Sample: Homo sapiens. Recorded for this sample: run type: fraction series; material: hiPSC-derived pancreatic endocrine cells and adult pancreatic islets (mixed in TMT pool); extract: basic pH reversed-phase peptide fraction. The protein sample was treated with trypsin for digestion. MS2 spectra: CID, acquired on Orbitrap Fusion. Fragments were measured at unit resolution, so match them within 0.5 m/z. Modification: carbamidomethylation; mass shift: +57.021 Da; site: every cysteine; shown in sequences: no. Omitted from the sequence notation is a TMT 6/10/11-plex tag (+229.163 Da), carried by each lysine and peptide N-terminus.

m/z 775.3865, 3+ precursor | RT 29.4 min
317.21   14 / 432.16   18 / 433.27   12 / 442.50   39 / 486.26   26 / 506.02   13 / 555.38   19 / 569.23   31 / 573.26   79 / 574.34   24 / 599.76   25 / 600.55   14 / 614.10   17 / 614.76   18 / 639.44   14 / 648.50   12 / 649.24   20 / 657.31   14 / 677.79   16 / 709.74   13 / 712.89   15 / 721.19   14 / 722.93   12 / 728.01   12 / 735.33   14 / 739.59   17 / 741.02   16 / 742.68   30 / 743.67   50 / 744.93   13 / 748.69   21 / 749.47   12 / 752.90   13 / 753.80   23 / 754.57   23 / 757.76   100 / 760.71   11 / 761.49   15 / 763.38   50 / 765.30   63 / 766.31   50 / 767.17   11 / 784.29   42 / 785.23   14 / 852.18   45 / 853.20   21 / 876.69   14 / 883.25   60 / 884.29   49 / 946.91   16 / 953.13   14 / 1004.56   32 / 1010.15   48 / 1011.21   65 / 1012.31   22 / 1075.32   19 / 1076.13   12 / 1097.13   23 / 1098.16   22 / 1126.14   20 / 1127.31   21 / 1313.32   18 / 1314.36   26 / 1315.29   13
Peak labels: y3 +AAR at 317.21, y4 +D at 432.16, y5 +H at 569.23, y7 +PV at 765.30, y8 +S at 852.18, y9 +T at 953.13, y10 +G at 1010.15, y11 +S at 1097.13, y12++ +T at 599.76, y13 +D at 1313.32, y13++ at 657.31, y14++ +Q at 721.19, y17++ +PNV at 876.69, b3 +QGA at 486.26, b4 +S at 573.26, b6 +PN at 784.29, b7 +V at 883.25, b8 +Q at 1011.21, b10++ +DT at 614.10, b11 +S at 1314.36, b17++ at 946.91, b18++ +D at 1004.56, b20++ +AA at 1075.32, y10++ or b8++ at 506.02, b4 isotope at 574.34, b6 isotope at 785.23, y8 isotope at 853.20, b8 isotope at 1012.31, b11 isotope at 1315.29
Peptide call: QGASPNVQDTSGTSPVHDAAR (0.99)
Modified residues: only the fixed ones
Calculated mass: 2323.1356 Da
Bonds covered: 15 of 20
From protein: Cyclin-dependent kinase 4 inhibitor D (CDKN2D, P55273)
Order taken from the database: Q1-A3, P5-N6, P15-V16